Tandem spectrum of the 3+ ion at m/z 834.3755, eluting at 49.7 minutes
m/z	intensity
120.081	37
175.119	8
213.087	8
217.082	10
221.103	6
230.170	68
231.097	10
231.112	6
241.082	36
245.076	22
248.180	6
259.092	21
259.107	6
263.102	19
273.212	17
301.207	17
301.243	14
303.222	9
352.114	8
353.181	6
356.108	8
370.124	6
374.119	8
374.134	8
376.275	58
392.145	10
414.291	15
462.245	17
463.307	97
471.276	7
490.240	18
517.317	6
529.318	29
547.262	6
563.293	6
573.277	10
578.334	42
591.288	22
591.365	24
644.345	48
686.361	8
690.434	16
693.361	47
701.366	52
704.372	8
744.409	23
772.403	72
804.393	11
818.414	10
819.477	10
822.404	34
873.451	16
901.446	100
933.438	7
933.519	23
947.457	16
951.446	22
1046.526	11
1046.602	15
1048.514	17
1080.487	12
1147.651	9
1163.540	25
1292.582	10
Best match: [+229.1629]-AIDDGAEFDEEEEEDDSK[+229.1629], confident, 99%
Modifications: a TMT 6/10/11-plex tag on the N-terminus and a TMT 6/10/11-plex tag on K18
Theoretical neutral mass: 2500.1019 Da
Precursor error: +1.1 ppm
Intensity explained: 76%
Bond coverage: 17 of 17
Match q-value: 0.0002
Protein: ATP-dependent helicase brm (brm, P25439)
Residues: 1377-1394
Taxon: Drosophila melanogaster
Observed mass: 2500.105 Da
Fragment annotation: 120.081 [imm(F)]; 217.082 [int. DE-CO]; 230.170 [tag ion]; 231.097 [int. EE-CO]; 241.082 [int. EE-H2O]; 245.076 [int. DE]; 259.092 [int. EE]; 263.102 [int. FD]; 273.212 [a1+]; 301.207 [b1+]; 356.108 [int. DEE-H2O]; 374.119 [int. DEE]; 374.134 [int. EFD-H2O]; 376.275 [y1+]; 392.145 [int. EFD]; 414.291 [b2+]; 463.307 [y2+]; 529.318 [b3+]; 578.334 [y3+]; 644.345 [b4+]; 693.361 [y4+]; 701.366 [b5+]; 744.409 [a6+]; 772.403 [b6+]; 804.393 [y5-H2O+]; 822.404 [y5+]; 873.451 [a7+]; 901.446 [b7+]; 933.438 [y6-H2O+]; 951.446 [y6+]; 1048.514 [b8+]; 1080.487 [y7+]; 1163.540 [b9+]; 1292.582 [b10+]

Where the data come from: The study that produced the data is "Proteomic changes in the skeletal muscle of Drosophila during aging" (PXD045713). Taxonomy: Drosophila melanogaster. The sample: run type: fraction series; strain: w1118; material: thorax (skeletal muscle), male; mixed conditions: age 1 week and 8 weeks; fraction: 9. Proteolysis was carried out with trypsin. Which instrument and fragmentation? Orbitrap Fusion and HCD.